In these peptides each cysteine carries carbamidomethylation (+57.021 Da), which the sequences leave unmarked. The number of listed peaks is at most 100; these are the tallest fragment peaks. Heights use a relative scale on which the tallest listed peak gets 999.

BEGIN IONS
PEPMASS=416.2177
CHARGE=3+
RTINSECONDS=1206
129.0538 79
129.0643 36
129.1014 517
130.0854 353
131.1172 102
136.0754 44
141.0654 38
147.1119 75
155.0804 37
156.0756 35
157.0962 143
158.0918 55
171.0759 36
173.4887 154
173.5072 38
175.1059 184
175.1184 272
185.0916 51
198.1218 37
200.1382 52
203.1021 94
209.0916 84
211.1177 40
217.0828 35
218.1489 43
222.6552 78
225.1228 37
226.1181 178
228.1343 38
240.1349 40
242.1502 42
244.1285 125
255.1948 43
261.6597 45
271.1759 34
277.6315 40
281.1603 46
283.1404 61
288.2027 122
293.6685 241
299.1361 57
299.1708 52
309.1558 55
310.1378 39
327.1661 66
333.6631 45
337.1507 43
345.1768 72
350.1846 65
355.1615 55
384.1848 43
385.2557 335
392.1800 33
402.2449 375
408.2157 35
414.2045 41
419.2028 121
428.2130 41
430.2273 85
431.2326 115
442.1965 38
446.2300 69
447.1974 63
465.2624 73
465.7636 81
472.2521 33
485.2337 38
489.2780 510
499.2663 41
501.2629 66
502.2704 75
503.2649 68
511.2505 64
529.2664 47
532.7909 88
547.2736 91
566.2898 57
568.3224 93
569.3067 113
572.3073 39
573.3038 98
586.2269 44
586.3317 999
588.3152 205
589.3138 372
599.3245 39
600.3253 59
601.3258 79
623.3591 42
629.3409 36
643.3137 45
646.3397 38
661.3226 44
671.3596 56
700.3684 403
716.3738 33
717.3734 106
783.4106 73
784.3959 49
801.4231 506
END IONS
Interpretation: TTDKTNPSNLR
How sure: firm, 99%
Modified residues: none; Bonds covered: 10 of 10; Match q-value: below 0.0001; Organism: Mus musculus; Neutral mass: 1245.631 Da; Residues whose order the peaks leave open: none
Fragment annotation:
y1-NH3	158.0918
a2	175.1059
y1	175.1184
b2-H2O	185.0916
NL-CO internal	200.1382
b2	203.1021
TD internal	217.0828
NL internal	228.1343
DK internal	244.1285
y2-NH3	271.1759
y2	288.2027
y5^2	293.6685
NPS internal	299.1361
TDK-H2O internal	327.1661
TDK internal	345.1768
y3	402.2449
b8-H2O^2	414.2045
b4-H2O	428.2130
b4	446.2300
y8^2	465.2624
y8^2 isotope	465.7636
y4-NH3	472.2521
y4	489.2780
b5-H2O	529.2664
b5	547.2736
y5-H2O	568.3224
y5-NH3	569.3067
y10^2	573.3038
y5	586.3317
b6-H2O	643.3137
b6	661.3226
y6	700.3684
y7-H2O	783.4106
y7-NH3	784.3959
y7	801.4231

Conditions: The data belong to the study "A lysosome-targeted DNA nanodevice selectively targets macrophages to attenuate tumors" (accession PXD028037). Species of origin: Mus musculus. Peptides were generated by digestion with trypsin. Instrument: Orbitrap Fusion Lumos (fragmentation by HCD).